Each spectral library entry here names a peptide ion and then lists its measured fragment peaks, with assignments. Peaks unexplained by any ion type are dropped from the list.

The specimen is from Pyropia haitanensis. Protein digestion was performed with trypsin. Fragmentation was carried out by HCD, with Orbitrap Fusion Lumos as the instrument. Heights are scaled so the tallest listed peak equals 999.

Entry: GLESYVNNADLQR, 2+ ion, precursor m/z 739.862
136.075|183 (imm(Y))
143.116|481 (a_2)
171.111|319 (b_2)
175.117|224 (y_1)
300.152|113 (b_3)
303.173|86 (y_2)
369.179|98 (b_4-H2O)
416.263|238 (y_3)
531.288|155 (y_4)
602.317|181 (y_5)
702.335|235 (y_12-H2O(2+))
716.366|347 (y_6)
730.870|133 (prec-H2O(2+))
830.409|999 (y_7)
929.477|934 (y_8)
1092.525|451 (y_9)
1179.568|629 (y_10)
1290.596|107 (y_11-H2O)
How sure: probable, 90%